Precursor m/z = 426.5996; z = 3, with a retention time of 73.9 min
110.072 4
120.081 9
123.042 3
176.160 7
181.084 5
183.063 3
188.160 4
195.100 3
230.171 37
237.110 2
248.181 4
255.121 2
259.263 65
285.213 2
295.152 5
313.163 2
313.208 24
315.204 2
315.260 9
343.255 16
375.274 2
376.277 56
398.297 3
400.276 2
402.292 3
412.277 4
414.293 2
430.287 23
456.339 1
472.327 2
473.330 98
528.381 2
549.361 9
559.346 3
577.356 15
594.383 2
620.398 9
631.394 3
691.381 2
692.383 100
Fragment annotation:
376.277,y1
473.330,y2
343.255,b1
430.287,b2
577.356,b3
692.383,b4
412.277,b2-H2O
559.346,b3-H2O
315.260,a1
402.292,a2
549.361,a3
120.081,immonium F
230.171,whole tag
Rank 1: [+229.1629]-LSFDLPK[+229.1629] (0.99)
Calculated monoisotopic mass: 1276.7797 Da; Precursor error: -2.1 ppm; From protein: DNA-entry nuclease inhibitor (nin, P12669); Measured neutral mass: 1276.777 Da; Order taken from the database: none

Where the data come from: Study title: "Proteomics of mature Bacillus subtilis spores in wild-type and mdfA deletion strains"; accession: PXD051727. The biological source of the sample is Bacillus subtilis PY79. The sample: strain: PY79; material: mature spores; extract: high pH reversed-phase peptide fraction; fraction: 6. The peptides come from proteins digested with trypsin. Instrument: Orbitrap Fusion.